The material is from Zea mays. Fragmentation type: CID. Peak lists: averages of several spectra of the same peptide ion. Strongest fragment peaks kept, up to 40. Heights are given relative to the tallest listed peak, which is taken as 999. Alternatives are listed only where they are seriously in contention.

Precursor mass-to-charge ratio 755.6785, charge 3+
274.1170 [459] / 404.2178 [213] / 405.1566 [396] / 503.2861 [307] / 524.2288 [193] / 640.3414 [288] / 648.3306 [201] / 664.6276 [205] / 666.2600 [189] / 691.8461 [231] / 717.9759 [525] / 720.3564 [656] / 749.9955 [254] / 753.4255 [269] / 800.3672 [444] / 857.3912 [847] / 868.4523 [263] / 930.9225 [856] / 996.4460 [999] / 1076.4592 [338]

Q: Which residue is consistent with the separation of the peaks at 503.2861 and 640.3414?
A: They sit 137.0553 apart, and that matches histidine (H) (residue mass 137.0589).

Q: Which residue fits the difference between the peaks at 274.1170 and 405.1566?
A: Difference 131.0396, in line with methionine (M) (residue mass 131.0405).

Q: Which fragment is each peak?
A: 404.2178 -> y3 +QTR, 503.2861 -> y4 +V, 640.3414 -> y5 +H, 753.4255 -> y6 +L, 868.4523 -> y7 +D, 648.3306 -> y11++, 691.8461 -> y12++ +S, 720.3564 -> y13++ +G, 800.3672 -> y14++ +C[Carbamidomethyl], 857.3912 -> y15++ +N, 930.9225 -> y16++ +F, 996.4460 -> y17++ +M, 664.6276 -> y17+++, 1076.4592 -> y18++ +C[Carbamidomethyl], 717.9759 -> y18+++, 274.1170 -> b2 +IC[Carbamidomethyl], 405.1566 -> b3 +M, 666.2600 -> b5 +FN, 749.9955 -> precursor-NH3+++

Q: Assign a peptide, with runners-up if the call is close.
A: IC[Carbamidomethyl]MFNC[Carbamidomethyl]GSAENLDLHVQTR
P(correct): 0.99
Lower-ranked matches: none